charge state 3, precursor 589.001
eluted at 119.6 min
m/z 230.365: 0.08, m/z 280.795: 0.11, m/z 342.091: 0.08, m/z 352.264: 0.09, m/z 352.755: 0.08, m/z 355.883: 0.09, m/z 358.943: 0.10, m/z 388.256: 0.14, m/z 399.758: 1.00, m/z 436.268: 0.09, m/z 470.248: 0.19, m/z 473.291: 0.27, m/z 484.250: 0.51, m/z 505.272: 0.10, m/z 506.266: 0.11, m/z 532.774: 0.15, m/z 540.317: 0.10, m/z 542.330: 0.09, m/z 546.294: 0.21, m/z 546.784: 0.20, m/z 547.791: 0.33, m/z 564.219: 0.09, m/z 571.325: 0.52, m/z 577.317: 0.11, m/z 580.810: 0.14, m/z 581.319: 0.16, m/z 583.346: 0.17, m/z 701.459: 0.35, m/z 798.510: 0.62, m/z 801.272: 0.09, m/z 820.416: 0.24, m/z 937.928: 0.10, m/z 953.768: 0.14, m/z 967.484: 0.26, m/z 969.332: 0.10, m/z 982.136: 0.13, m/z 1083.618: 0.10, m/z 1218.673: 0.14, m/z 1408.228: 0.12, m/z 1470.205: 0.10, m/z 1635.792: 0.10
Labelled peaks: [(388.256, "y3 +LQK"), (701.459, "y6 +SLI"), (798.510, "y7 +P"), (399.758, "y7²⁺"), (473.291, "y8²⁺ +F"), (542.330, "b5"), (820.416, "b7 +YD"), (967.484, "b8 +F"), (484.250, "b8²⁺"), (532.774, "b9²⁺ +P")]
Possible sequences:
* KKGIDYDFPSLILQK | 90%
Formula: C83H133N19O23
Explained intensity: 46%
Source protein: MKI67 FHA domain-interacting nucleolar phosphoprotein (NIFK, Q9BYG3)
Precursor neutral mass: 1763.981 Da
Residues whose order the peaks leave open: K1-D5, Y6-D7, S10-I12, L13-K15

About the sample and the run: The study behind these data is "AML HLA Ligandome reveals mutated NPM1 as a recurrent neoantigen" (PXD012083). The analysed material came from Homo sapiens. The sample: material: peripheral blood mononuclear cells; clinical group: acute myeloid leukemia; extract: HLA-bound peptides (immunoprecipitation). Was there a digestion step? No, the peptides were measured without protease treatment. Fragmentation | CID.